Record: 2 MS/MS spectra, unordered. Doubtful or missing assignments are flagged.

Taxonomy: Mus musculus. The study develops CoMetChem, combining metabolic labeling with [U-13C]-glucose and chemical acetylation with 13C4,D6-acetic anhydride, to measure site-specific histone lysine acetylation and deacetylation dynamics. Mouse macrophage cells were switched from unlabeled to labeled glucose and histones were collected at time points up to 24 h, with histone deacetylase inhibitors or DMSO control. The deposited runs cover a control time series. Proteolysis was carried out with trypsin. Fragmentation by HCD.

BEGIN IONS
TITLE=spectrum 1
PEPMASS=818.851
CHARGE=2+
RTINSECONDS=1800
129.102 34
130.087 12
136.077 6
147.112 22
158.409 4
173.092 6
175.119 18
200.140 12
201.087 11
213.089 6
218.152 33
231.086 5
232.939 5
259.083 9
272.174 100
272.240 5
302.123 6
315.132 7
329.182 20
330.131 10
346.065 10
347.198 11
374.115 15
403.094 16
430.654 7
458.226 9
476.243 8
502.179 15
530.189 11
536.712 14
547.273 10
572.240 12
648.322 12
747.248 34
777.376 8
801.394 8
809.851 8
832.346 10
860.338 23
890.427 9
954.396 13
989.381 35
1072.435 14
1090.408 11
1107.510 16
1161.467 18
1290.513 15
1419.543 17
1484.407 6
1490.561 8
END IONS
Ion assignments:
- y1 +K, 147.112
- y2 +A, 218.152
- y3 +E, 347.198
- y4 +E, 476.243
- y5 +A, 547.273
- y6 +T, 648.322
- y7 +E, 777.376
- y10 +GC[+57.0215]L, 1107.510
- b5, 530.189
- b7 +GC[+57.0215], 747.248
- b8 +L, 860.338
- b9 +E, 989.381
- b10 +T, 1090.408
- b11 +A, 1161.467
- b12 +E, 1290.513
- b13 +E, 1419.543
- b14 +A, 1490.561
- y1-H2O, 129.102
- y1-NH3, 130.087
- y2-H2O, 200.140
- y3-H2O, 329.182
- y4-H2O, 458.226
- b10-H2O, 1072.435
- a2, 231.086
- p-H2O²⁺, 809.851
- int TA, 173.092
- int AE, 201.087
- int AEE, 330.131
Top hit: M[+15.9949]E[-18.0106]DGVGC[+57.0215]LETAEEAK
Match probability: 70%
Also possible: M[+15.9949]ED[-18.0106]GVGC[+57.0215]LETAEEAK (15%)
The peaks do not settle the modification site.
Species: Mus musculus

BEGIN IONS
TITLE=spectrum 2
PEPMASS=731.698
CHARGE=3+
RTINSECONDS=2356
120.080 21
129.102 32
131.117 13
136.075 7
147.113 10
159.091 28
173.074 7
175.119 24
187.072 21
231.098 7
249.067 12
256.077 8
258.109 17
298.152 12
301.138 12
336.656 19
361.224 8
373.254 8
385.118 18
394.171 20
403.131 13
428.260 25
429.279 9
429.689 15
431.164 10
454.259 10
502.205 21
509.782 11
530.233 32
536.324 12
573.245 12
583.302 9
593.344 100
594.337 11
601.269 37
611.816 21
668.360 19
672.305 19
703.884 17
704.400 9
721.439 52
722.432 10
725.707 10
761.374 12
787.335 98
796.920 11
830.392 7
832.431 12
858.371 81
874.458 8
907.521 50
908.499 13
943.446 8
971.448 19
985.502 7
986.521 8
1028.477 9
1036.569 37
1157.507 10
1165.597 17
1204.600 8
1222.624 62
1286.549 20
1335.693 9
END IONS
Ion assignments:
- y1 +R, 175.119
- y3 +VV, 373.254
- y4 +Y, 536.324
- y5 +G, 593.344
- y6 +K, 721.439
- y6²⁺, 361.224
- y7 +W, 907.521
- y7²⁺, 454.259
- y8 +E, 1036.569
- y9 +E, 1165.597
- y9²⁺, 583.302
- y10 +G, 1222.624
- y10²⁺, 611.816
- y11 +L, 1335.693
- y11²⁺, 668.360
- y12²⁺ +A, 703.884
- y13²⁺ +D, 761.374
- y14²⁺ +A, 796.920
- y15²⁺ +A, 832.431
- b4, 431.164
- b5 +V, 530.233
- b6 +A, 601.269
- b7 +A, 672.305
- b8 +D, 787.335
- b9 +A, 858.371
- b10 +L, 971.448
- b11 +G, 1028.477
- b12 +E, 1157.507
- b13 +E, 1286.549
- y6-NH3, 704.400
- y8-H2O²⁺, 509.782
- y10-H2O, 1204.600
- int AD, 187.072
- int AAD, 258.109
- Y immonium, 136.075
- W immonium, 159.091
Top hit: M[+15.9949]AT[-18.0106]EVAADALGEEWKGYVVR
Match probability: 50%
Also possible: M[+15.9949]ATE[-18.0106]VAADALGEEWKGYVVR (40%)
The peaks do not settle the modification site.
Species: Mus musculus